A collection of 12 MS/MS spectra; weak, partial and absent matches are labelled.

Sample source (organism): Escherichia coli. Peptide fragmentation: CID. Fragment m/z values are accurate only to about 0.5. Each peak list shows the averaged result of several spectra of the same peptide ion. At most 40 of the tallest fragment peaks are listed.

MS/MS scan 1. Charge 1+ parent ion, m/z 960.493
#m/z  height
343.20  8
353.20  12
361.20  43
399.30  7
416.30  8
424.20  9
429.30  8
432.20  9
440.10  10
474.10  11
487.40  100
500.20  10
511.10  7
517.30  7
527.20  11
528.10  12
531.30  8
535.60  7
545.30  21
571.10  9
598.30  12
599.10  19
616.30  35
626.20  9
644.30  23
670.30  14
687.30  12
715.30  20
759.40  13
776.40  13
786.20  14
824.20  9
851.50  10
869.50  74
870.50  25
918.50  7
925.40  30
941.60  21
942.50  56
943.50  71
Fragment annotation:
- y4, 416.30
- b4, 474.10
- y5, 487.40
- b5-H2O, 527.20
- b5, 545.30
- y6-H2O, 598.30
- y6 or a6, 616.30
- b6-H2O, 626.20
- b6, 644.30
- a7, 687.30
- b7, 715.30
- y7, 776.40
- b8, 786.20
- precursor-H2O, 942.50
- precursor-NH3, 943.50
Match: ALC[Carbamidomethyl]EAVAAR
ID confidence: 99%
PTMs: carbamidomethylation on C3
Calculated mass: 959.4859 Da
Species: Escherichia coli
Residues whose order the peaks leave open: A1-L2, C3-E4

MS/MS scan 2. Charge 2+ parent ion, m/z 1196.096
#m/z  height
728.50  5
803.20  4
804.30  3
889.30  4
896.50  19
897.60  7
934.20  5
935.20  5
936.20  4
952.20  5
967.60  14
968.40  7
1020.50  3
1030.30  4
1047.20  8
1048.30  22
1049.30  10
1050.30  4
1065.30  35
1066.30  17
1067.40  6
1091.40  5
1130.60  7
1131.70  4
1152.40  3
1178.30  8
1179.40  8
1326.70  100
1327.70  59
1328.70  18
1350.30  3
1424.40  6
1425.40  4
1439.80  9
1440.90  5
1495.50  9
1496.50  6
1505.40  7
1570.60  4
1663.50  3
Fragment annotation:
- y6, 728.50
- b6-H2O, 803.20
- y8, 896.50
- y8 13C, 897.60
- b7-H2O, 934.20
- b7, 952.20
- y9, 967.60
- y9 13C, 968.40
- b8-H2O, 1047.20
- b8-NH3, 1048.30
- b8-NH3 13C, 1049.30
- b8, 1065.30
- b8 13C, 1066.30
- y10, 1130.60
- y12, 1326.70
- y12 13C, 1327.70
- b11, 1424.40
- b11 13C, 1425.40
- y13, 1439.80
- y13 13C, 1440.90
- b12, 1495.50
- b12 13C, 1496.50
Match: ENFDEWMIPVYAPAPFIPVR
ID confidence: 90%
PTMs: none
Calculated mass: 2390.1769 Da
Species: Escherichia coli
Residues whose order the peaks leave open: E1-M7, P9-V10, P13-A14, P15-R20

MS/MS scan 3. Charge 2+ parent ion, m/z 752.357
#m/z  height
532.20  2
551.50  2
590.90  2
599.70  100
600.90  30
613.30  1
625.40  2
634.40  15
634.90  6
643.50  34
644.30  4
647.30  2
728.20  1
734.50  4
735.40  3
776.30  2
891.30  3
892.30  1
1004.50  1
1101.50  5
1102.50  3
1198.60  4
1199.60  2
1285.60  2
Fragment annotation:
- y5, 532.20
- y10^2, 551.50
- y11^2, 599.70
- b6, 613.30
- y12-H2O^2, 634.40
- y12^2, 643.50
- y6, 647.30
- y7, 776.30
- y8, 891.30
- y8 13C, 892.30
- y10, 1101.50
- y10 13C, 1102.50
- y11, 1198.60
- y11 13C, 1199.60
- y12, 1285.60
Match: AFSPPLDEDGNSVR
ID confidence: 99%
PTMs: none
Calculated mass: 1502.7001 Da
Species: Escherichia coli
Residues whose order the peaks leave open: A1-F2, P5-L6, G10-R14

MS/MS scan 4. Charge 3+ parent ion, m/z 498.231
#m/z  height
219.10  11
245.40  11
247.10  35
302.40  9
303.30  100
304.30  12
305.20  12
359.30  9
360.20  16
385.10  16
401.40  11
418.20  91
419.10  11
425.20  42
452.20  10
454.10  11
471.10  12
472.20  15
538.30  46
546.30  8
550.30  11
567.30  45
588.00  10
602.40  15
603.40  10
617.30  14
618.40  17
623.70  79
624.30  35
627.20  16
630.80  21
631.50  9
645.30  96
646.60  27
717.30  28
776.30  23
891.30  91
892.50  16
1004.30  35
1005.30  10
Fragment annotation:
- a2, 219.10
- y4^2 or b4^2, 245.40
- b2, 247.10
- y2, 303.30
- y6^2, 359.30
- b3, 360.20
- y3, 418.20
- y3 13C, 419.10
- y7^2, 425.20
- y4-NH3 or b4-NH3, 472.20
- b10^2, 538.30
- b5, 546.30
- y10^2, 567.30
- y5, 602.40
- y11^2, 623.70
- b6, 645.30
- y6, 717.30
- b7, 776.30
- b8, 891.30
- b9 or y9, 1004.30
Match: DMLEGVMDIADQR
ID confidence: 99%
PTMs: none
Calculated mass: 1491.6698 Da
Species: Escherichia coli
Residues whose order the peaks leave open: D1-M2, E4-G5, I9-A10, Q12-R13

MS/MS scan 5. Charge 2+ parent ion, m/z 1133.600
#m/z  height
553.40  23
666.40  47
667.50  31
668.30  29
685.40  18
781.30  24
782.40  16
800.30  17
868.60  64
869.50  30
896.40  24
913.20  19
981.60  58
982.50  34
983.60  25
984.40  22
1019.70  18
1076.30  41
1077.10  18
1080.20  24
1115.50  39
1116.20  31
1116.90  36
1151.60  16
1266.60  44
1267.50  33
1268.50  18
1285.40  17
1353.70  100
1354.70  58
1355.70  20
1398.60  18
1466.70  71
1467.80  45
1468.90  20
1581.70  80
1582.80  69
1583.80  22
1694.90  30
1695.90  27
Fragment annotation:
- y5, 553.40
- y6, 666.40
- b7, 685.40
- y7, 781.30
- b8, 800.30
- y8, 868.60
- y8 13C, 869.50
- b9-NH3, 896.40
- b9, 913.20
- y9, 981.60
- y9 13C, 982.50
- y20^2, 1019.70
- y21^2, 1076.30
- b11, 1115.50
- y11, 1151.60
- y12, 1266.60
- y12 13C, 1267.50
- b13, 1285.40
- y13, 1353.70
- y13 13C, 1354.70
- b14, 1398.60
- y14, 1466.70
- y14 13C, 1467.80
- y15, 1581.70
- y15 13C, 1582.80
- y16, 1694.90
Match: DLANSAIDLSDGLISDLGHIVK
ID confidence: 99%
PTMs: none
Calculated mass: 2265.1852 Da
Species: Escherichia coli
Residues whose order the peaks leave open: A3-A6, G12-L13, G18-K22

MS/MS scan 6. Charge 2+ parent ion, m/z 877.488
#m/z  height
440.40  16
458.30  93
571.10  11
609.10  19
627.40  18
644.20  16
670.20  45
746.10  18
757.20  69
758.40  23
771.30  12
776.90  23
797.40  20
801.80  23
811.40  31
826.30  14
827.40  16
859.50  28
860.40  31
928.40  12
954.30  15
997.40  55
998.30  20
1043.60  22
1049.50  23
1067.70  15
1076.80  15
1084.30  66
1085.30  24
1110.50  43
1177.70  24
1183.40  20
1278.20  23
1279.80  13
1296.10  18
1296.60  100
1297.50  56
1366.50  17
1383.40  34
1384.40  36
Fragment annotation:
- y6, 571.10
- b6, 644.20
- y7, 670.20
- b7, 757.20
- y9, 826.30
- b9, 928.40
- y11, 997.40
- y11 13C, 998.30
- b11, 1084.30
- b11 13C, 1085.30
- y12, 1110.50
- b12, 1183.40
- b13, 1296.60
- b13 13C, 1297.50
- b14-NH3, 1366.50
Match: ENVTSIIGNGVVLSPAAL
ID confidence: 90%
PTMs: none
Calculated mass: 1752.9622 Da
Species: Escherichia coli
Residues whose order the peaks leave open: E1-I6, G8-N9, G10-V11, S14-L18

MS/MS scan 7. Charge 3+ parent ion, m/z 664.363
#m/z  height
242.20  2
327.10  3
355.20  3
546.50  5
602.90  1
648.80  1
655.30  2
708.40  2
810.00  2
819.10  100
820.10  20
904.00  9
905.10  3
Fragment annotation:
- b3, 242.20
- b4, 355.20
- y15^3, 546.50
- y6, 708.40
- y15-H2O^2, 810.00
- y15^2, 819.10
- y17^2, 904.00
Match: ALGIPTVM[Oxidation]GADIQPSVLHR
ID confidence: 60%

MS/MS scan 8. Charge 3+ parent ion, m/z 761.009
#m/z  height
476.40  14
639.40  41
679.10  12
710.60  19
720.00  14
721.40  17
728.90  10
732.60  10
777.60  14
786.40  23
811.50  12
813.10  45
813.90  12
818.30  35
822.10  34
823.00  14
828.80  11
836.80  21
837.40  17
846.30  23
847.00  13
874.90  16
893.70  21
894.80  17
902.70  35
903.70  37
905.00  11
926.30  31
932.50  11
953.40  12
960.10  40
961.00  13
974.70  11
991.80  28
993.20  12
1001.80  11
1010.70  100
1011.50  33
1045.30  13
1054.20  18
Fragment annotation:
- y4, 476.40
- y5, 639.40
- y6, 710.60
- b6-NH3, 721.40
- b14^2, 786.40
- y7, 811.50
- b15-H2O^2, 813.10
- b15^2, 822.10
- y15^2, 846.30
- y16^2, 902.70
- b16^2, 903.70
- y8, 926.30
- b17^2, 960.10
- b18^2, 1010.70
- b19^2, 1054.20
Match: ENAYLM[Oxidation]GQM[Oxidation]VDADTAYITSR
ID confidence: 90%
PTMs: oxidation on M6 and oxidation on M9
Calculated mass: 2280.0038 Da
Species: Escherichia coli
Residues whose order the peaks leave open: E1-Y4, M6-A12

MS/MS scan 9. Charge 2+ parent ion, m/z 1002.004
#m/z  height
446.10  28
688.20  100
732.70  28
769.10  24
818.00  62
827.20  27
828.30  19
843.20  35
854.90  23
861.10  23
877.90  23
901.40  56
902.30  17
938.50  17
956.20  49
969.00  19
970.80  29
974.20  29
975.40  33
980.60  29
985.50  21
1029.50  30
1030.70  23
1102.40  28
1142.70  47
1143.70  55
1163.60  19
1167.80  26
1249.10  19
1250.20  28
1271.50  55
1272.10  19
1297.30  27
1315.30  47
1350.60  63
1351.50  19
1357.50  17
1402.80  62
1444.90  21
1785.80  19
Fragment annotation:
- y4, 446.10
- y6, 688.20
- b7-H2O, 843.20
- b7, 861.10
- y15-H2O^2, 877.90
- y8, 901.40
- y8 13C, 902.30
- b8-H2O, 956.20
- b8, 974.20
- y9, 1029.50
- y9 13C, 1030.70
- b9, 1102.40
- y10, 1142.70
- y11, 1271.50
- b11-H2O, 1297.30
- b11, 1315.30
- y12, 1402.80
- b15, 1785.80
Match: ETLEQMEIQNVELDLAK
ID confidence: 99%
PTMs: none
Calculated mass: 2001.9929 Da
Species: Escherichia coli
Residues whose order the peaks leave open: E1-Q5, N10-V11, E12-L13, D14-L15, A16-K17

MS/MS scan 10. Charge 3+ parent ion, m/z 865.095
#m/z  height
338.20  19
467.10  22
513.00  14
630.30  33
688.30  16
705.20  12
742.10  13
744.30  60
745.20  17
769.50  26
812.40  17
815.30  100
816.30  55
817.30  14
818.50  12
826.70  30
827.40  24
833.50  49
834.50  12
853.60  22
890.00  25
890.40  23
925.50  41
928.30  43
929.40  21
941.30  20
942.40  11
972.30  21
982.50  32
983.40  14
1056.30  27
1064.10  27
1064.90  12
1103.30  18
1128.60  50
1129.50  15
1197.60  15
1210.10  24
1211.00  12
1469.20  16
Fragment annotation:
- y2, 338.20
- y3, 467.10
- y4, 630.30
- y5, 744.30
- y5 13C, 745.20
- b14^2 or y12-H2O^2, 769.50
- y6, 815.30
- y6 13C, 816.30
- y13^2, 826.70
- b8, 827.40
- b15^2, 833.50
- b16^2, 890.00
- b17^2, 925.50
- y7, 928.30
- y7 13C, 929.40
- b9, 941.30
- b9 13C, 942.40
- b18^2, 982.50
- y8, 1056.30
- b19^2, 1064.10
- b20^2, 1128.60
- y20^2, 1197.60
- b21^2, 1210.10
Match: AKPIMSQANPELEQQIANYEYR
ID confidence: 99%
PTMs: none
Calculated mass: 2592.2642 Da
Species: Escherichia coli
Residues whose order the peaks leave open: A1-K2, P3-A8, P10-Q14

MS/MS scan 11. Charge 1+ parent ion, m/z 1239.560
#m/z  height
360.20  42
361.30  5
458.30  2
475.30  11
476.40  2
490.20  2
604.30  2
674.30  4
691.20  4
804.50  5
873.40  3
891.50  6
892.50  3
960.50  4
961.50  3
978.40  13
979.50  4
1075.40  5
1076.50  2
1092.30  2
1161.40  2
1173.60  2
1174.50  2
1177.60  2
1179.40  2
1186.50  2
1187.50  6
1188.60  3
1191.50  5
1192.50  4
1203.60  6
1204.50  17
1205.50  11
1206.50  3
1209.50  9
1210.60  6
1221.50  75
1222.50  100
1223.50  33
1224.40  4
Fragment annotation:
- y3, 360.20
- y3 13C, 361.30
- y4, 475.30
- y4 13C, 476.40
- y9, 978.40
- y9 13C, 979.50
- precursor-H2O, 1221.50
- precursor-NH3, 1222.50
Match: FNSSLSEDGQR
ID confidence: 99%
PTMs: none
Calculated mass: 1238.5527 Da
Species: Escherichia coli
Residues whose order the peaks leave open: F1-N2, S3-E7, G9-R11

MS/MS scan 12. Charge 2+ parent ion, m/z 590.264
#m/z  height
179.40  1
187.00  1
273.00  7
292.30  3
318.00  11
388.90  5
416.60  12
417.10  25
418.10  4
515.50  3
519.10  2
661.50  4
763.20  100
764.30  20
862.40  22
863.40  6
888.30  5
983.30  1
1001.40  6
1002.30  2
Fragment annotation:
- b2, 187.00
- y2, 292.30
- b3, 318.00
- b4, 417.10
- b4 13C, 418.10
- y5, 519.10
- y7, 763.20
- y7 13C, 764.30
- y8, 862.40
- y8 13C, 863.40
- b9, 888.30
- b10-H2O, 983.30
- b10, 1001.40
- b10 13C, 1002.30
Match: DAMVPM[Oxidation]GGLLC[Carbamidomethyl]
ID confidence: 99%
PTMs: oxidation on M6 and carbamidomethylation on C11
Calculated mass: 1178.5134 Da
Species: Escherichia coli
Residues whose order the peaks leave open: D1-A2, P5-M6, G7-L9